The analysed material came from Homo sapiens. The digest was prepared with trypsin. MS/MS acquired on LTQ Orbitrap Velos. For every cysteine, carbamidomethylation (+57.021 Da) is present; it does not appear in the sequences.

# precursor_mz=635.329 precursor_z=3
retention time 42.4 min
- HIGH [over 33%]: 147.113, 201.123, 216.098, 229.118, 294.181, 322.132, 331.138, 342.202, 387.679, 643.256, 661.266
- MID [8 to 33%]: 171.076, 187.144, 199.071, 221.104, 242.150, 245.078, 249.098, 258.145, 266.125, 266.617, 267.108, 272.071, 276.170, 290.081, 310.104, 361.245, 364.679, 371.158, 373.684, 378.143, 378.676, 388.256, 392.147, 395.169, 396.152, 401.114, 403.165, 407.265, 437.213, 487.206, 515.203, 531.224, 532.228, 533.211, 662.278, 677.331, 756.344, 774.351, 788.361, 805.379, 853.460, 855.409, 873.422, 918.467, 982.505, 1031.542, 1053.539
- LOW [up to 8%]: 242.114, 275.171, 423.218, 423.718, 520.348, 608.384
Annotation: {"y1": 147.11, "QL internal": 242.15, "b2-H2O": 249.10, "y2-NH3": 258.15, "HQ internal": 266.13, "b2": 267.11, "CE-H2O internal": 272.07, "y2": 275.17, "CE internal": 290.08, "b5-H2O 2+": 322.13, "b5 2+": 331.14, "b3-H2O": 378.14, "b6-H2O 2+": 378.68, "b6 2+": 387.68, "y3": 388.26, "EHQ internal": 395.17, "b3": 396.15, "CEI internal": 403.17, "b7 2+": 437.21, "b4-H2O": 515.20, "LQCE internal": 531.22, "HEHQ internal": 532.23, "b4": 533.21, "b5-H2O": 643.26, "b5": 661.27, "y5": 677.33, "b6-H2O": 756.34, "b6": 774.35, "y6-NH3": 788.36, "y6": 805.38, "b7-H2O": 855.41, "b7": 873.42, "y7": 918.47, "y8": 1031.54}
Rank 1: EHEHQLVLLQCEIQK
ID confidence: 0.99
Modified residues: only the fixed ones; Calculated monoisotopic mass: 1902.9622 Da; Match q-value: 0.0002; Protein match: Isoform 3 of Dystonin (DST, Q03001-3); Protein positions: 1855-1869; Species: Homo sapiens; Measured neutral mass: 1902.965 Da; Residues whose order the peaks leave open: E1-H2, C11-E12